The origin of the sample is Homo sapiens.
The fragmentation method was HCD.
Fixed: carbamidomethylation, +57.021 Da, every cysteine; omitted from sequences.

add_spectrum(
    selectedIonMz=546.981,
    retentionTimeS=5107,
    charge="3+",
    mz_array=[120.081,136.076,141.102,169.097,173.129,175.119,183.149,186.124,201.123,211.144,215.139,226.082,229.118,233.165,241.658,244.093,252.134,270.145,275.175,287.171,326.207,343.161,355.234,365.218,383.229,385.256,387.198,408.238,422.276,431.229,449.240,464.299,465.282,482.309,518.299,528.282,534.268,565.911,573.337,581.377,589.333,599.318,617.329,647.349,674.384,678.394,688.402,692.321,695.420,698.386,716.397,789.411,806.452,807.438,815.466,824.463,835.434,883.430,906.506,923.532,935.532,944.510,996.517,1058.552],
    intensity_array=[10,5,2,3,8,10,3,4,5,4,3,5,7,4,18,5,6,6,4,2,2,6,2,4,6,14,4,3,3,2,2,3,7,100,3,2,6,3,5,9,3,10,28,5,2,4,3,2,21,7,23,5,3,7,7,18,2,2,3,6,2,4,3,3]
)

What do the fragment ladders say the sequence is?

From precursor m/z 546.981 and charge 3+, the neutral mass comes to 1637.921 Da.

The y series goes from the C-terminus, and its starting value is water plus a proton (19.018):
y1 175.119: +156.101 = R
y3 385.256: +210.137 = a gap that may be L/I + P (this step gives no order)
y4 482.309: +97.053 = P
y5 581.377: +99.068 = V
y6 695.420: +114.043 = N
y7 824.463: +129.043 = E
y8 923.532: +99.069 = V
Subtracting the last y ion from MH+: 715.40 = an unassigned stretch

b ladder from the N-terminus, baseline proton = 1.007:
b2 169.097: +168.090 = a gap that may be A + P (this step gives no order)
b3 270.145: +101.048 = T
b4 383.229: +113.084 = L/I
b6 617.329: +234.100 = a gap that may be A + Y, or F + S, or H + P (this step gives no order)
b7 716.397: +99.068 = V
b8 815.466: +99.069 = V
b9 944.510: +129.044 = E
b10 1058.552: +114.042 = N

Sequence with mass gaps: [gap 168.090]TL[gap 234.100]VVENVP[gap 210.137]R. Any L could be I.

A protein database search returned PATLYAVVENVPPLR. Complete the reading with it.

168.090 Da is PA, whose residues add up to 168.090.
234.100 Da is YA, whose residues add up to 234.100.
210.137 Da is PL, whose residues add up to 210.137.
Whole peptide: calculated 1637.914 Da, measured 1637.921.

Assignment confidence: 99%
Ion assignments:
- y1+, 175.12
- y3+, 385.26
- y4+, 482.31
- y4++, 241.66
- y5+, 581.38
- y6+, 695.42
- y7+, 824.46
- y8+, 923.53
- b2+, 169.10
- b3+, 270.15
- b4+, 383.23
- b6+, 617.33
- b7+, 716.40
- b8+, 815.47
- b9+, 944.51
- b10+, 1058.55
- y4-H2O+, 464.30
- y4-NH3+, 465.28
- y6-NH3+, 678.39
- y7-H2O+, 806.45
- y7-NH3+, 807.44
- y8-NH3+, 906.51
- b3-H2O+, 252.13
- b4-H2O+, 365.22
- b5-H2O+, 528.28
- b6-H2O+, 599.32
- b7-H2O+, 698.39
- a2+, 141.10
- a4+, 355.23
- a6+, 589.33
- a7+, 688.40
- internal-PL-CO, 183.15
- internal-VE-CO, 201.12
- internal-PL, 211.14
- internal-TL, 215.14
- internal-EN-H2O, 226.08
- internal-VE, 229.12
- internal-EN, 244.09
- internal-VEN, 343.16
- internal-ATLY, 449.24
- Y immonium, 136.08